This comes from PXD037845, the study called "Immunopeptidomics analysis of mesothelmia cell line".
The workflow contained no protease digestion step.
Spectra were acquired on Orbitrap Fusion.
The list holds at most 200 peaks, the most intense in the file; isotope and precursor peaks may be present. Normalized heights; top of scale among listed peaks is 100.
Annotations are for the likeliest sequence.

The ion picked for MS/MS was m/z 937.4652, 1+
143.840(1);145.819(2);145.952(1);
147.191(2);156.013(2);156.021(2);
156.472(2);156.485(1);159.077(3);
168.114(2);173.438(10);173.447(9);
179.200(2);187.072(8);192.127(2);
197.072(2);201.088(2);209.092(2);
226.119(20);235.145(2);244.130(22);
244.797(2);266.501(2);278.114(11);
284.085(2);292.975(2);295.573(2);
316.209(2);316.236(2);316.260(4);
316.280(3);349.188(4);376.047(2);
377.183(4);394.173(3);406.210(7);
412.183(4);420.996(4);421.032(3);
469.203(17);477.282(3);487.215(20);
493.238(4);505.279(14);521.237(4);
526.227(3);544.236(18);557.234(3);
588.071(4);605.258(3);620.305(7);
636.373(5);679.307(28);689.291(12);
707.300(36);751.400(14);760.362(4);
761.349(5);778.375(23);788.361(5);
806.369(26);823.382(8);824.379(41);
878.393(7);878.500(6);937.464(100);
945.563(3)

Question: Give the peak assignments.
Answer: 937.464 (parent), 707.300 (b7), 679.307 (a7), 806.369 (b8), 778.375 (a8), 487.215 (b5), 544.236 (b6), 469.203 (b5-18), 751.400 (y7), 689.291 (b7-18), 278.114 (internal GGY), 187.072 (b2), 406.210 (internal KGGY), 788.361 (b8-18), 636.373 (y6), 377.183 (internal GGYV), 412.183 (b4-18), 526.227 (b6-18), 159.077 (a2)

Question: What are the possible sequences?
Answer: GEDKGGYVI - 99%